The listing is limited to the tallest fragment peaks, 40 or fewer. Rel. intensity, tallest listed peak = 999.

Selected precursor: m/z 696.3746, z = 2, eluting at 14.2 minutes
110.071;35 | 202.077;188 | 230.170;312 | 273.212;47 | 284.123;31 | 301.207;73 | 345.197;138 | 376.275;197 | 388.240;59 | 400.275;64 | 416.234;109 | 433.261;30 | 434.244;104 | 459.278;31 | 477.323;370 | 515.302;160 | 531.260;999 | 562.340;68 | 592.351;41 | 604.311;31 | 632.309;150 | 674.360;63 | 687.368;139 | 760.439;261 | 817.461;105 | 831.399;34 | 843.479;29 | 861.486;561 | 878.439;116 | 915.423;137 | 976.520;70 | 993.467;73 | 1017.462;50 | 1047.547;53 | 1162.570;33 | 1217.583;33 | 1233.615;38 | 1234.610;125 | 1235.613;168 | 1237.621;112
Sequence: (+229.16)-DAN(+0.98)TPADTK(+229.16) [99%]
PTMs: a TMT 6/10/11-plex tag on the N-terminus, deamidation on N3 and a TMT 6/10/11-plex tag on K9 | Chemical formula: C53[13C]8H100N12[15N]2O22 | Cleavages seen: 7 of 8 | Source protein: Dipeptidyl-peptidase (EU348_18435, A0A411DRR5) | Order not shown by the fragments: P5-A6
What each peak is: {"376.275": "y1", "477.323": "y2", "592.351": "y3", "760.439": "y5", "861.486": "y6", "976.520": "y7", "1047.547": "y8", "345.197": "b1", "416.234": "b2", "531.260": "b3", "632.309": "b4", "915.423": "b7", "843.479": "y6-H2O", "388.240": "a2", "604.311": "a4", "687.368": "parent-H2O^2", "284.123": "internal PAD", "230.170": "tag ion"}

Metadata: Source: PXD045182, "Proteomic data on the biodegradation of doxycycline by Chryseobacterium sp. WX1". Source organism: Chryseobacterium sp. P567. Experimental condition: strain: WX1; material: cells; time: 24 h; medium: doxycycline degradation medium. Protease: trypsin. Spectra were acquired by HCD fragmentation; the instrument was Orbitrap Exploris 480.